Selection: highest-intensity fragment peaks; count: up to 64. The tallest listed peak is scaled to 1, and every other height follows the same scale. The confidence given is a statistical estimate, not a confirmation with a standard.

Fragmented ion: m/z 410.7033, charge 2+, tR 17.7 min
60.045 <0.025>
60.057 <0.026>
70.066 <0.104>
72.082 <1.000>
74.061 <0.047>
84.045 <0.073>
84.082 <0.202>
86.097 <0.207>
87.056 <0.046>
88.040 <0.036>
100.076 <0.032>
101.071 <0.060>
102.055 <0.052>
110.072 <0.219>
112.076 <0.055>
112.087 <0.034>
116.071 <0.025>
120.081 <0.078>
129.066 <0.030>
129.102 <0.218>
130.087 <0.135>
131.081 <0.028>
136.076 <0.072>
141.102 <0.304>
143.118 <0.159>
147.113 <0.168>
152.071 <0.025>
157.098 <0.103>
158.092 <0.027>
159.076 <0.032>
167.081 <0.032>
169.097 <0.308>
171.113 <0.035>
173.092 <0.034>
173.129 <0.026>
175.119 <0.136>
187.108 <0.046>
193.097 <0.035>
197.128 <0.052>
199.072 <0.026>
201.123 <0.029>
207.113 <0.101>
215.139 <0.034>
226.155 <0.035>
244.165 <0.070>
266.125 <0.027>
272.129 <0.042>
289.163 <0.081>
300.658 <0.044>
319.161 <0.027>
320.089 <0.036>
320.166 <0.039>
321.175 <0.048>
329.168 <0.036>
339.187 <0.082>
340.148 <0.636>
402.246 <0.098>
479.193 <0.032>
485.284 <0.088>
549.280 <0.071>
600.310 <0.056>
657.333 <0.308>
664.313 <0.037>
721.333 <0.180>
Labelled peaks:
175.119,y(1)
289.163,y(2)
402.246,y(3)
549.280,y(4)
664.313,y(5)
721.333,y(6)
157.098,b(2)
272.129,b(3)
158.092,y(1)-NH3
485.284,y(4)-CH4SO
600.310,y(5)-CH4SO
657.333,y(6)-CH4SO
129.102,a(2)
72.082,immonium V
86.097,immonium L/I
87.056,immonium N
88.040,immonium D
112.087,immonium R-NH3
Rank 1: VGDM[Oxidation]INR
Probability: 99%
Could also be: none
Mods: oxidation on M4
Precursor mass error: +1.4 ppm
Matched intensity: 42%
Backbone bonds with an ion: 6 of 6
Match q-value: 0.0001
Organism: Caenorhabditis elegans
Observed mass: 819.392 Da

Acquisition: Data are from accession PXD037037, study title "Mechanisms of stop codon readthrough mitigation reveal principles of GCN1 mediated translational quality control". Species in the dataset: Caenorhabditis elegans and Homo sapiens. Digestion of the proteins employed trypsin. Data were collected with HCD fragmentation on Q Exactive HF.